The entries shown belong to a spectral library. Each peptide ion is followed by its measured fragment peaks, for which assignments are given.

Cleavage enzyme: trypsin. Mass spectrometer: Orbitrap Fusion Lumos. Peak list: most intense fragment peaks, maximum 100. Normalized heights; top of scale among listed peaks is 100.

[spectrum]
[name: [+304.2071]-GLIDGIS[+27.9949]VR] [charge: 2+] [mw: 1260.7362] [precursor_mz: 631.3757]
- (212.1033 9)
- (226.8218 55)
- (230.1702 10)
- (233.1795 3)
- (243.4020 2)
- (257.1618 4) <y2-NH3>
- (268.1280 3)
- (286.1390 4) <internal IDG>
- (305.2148 11) <cleaved tag>
- (316.1030 3)
- (322.1870 4)
- (326.1814 3)
- (339.2013 4)
- (354.1766 3)
- (362.2365 10) <b1>
- (376.2538 4)
- (388.2881 3)
- (390.3036 14)
- (417.7482 4)
- (418.2992 45)
- (426.2529 6)
- (433.2748 6)
- (451.3199 23)
- (475.3203 12) <b2>
- (496.2912 5)
- (513.3137 68)
- (517.3677 32)
- (532.3401 7)
- (532.3867 16)
- (559.3188 100) <y5>
- (582.3560 12)
- (588.4039 16) <b3>
- (603.4131 21)
- (608.3719 100)
- (628.3435 5)
- (683.4074 8)
- (684.4126 8)
- (692.3704 7)
- (703.4310 34) <b4>
- (705.3534 5)
- (745.4105 4)
- (745.4971 3)
- (755.4442 5)
- (760.4503 21) <b5>
- (787.4323 4) <y7>
- (797.4863 3)
- (845.5419 5) <a6>
- (851.4951 8)
- (852.5026 10)
- (864.0515 3)
- (873.5366 4) <b6>
- (900.5192 3) <y8>
- (942.5573 7)
- (957.5350 4)
- (966.5339 3)
- (986.5750 4)
- (988.5665 3) <b7>
- (1054.5994 20)
- (1056.5958 21)
- (1059.6155 20)
- (1083.5884 10)
- (1088.6029 10)
- (1100.6073 39)
- (1102.6060 42)
- (1104.6202 41)
- (1106.6252 41)
- (1131.6047 3)
- (1155.9630 4)
Confidence: 90%

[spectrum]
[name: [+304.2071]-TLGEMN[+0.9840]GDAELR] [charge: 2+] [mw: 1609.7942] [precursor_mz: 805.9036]
- (175.1182 26) <y1>
- (216.3996 5)
- (226.8170 64)
- (226.8322 14)
- (230.1693 7)
- (261.2621 5)
- (288.2018 43) <y2>
- (362.2363 6)
- (384.5704 5)
- (393.4990 5)
- (406.2612 26) <b1>
- (417.2442 8) <y3>
- (451.3211 7)
- (488.2815 78) <y4>
- (491.3502 6) <a2>
- (495.0596 6)
- (519.3450 11) <b2>
- (660.3293 100) <y6>
- (705.4097 20) <b4>
- (745.3021 6)
- (796.8956 9) <parent-H2O^2>
- (836.4448 9) <b5>
- (906.3953 21) <y8>
- (951.4760 31) <b6>
- (1092.4601 13) <y10>
- (1123.5179 24) <b8>
- (1155.8531 7)
- (1156.0007 7)
- (1194.5608 11) <b9>
- (1205.5488 19) <y11>
- (1323.6019 13) <b10>
- (1378.6213 9)
- (1381.6316 9)
- (1432.6394 15)
- (1435.6438 11)
- (1449.6610 92)
- (1453.6783 37)
- (1455.6814 59)
- (1477.6484 8)
- (1484.6608 9)
- (1574.2047 6)
Confidence: 99%

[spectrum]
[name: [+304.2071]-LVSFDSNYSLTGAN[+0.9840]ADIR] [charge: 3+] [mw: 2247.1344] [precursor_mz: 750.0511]
- (136.0757 20) <imm Y>
- (203.0632 8)
- (222.0113 7)
- (226.8116 36)
- (226.8277 100)
- (228.9986 6)
- (235.1072 6) <internal SF>
- (257.8203 8)
- (263.1032 8) <internal FD>
- (285.5630 6)
- (288.2025 77) <y2>
- (305.2162 8) <cleaved tag>
- (350.1343 10) <internal SFD>
- (370.1714 6)
- (388.2883 12)
- (390.3041 8) <a1>
- (401.6031 6)
- (418.2991 39) <b1>
- (451.3206 14)
- (466.9854 6)
- (474.2672 27) <y4>
- (517.3659 41) <b2>
- (586.3878 15) <b3-H2O>
- (589.2941 17) <y5>
- (604.3995 33) <b3>
- (604.6097 7)
- (615.8178 11)
- (618.3774 11)
- (650.8231 12)
- (660.3284 14) <y6>
- (662.4152 12)
- (717.3548 40) <y7>
- (733.4618 9) <b4-H2O>
- (745.3736 13)
- (818.3967 38) <y8>
- (866.4918 35) <b5>
- (931.4861 13) <y9>
- (953.5220 10) <b6>
- (1018.5184 24) <y10>
- (1039.5719 10) <a7>
- (1049.5713 8) <b7-H2O>
- (1067.5712 23) <b7>
- (1092.1088 7)
- (1120.2477 9)
- (1341.7316 7)
- (2121.5195 8)
Confidence: 99%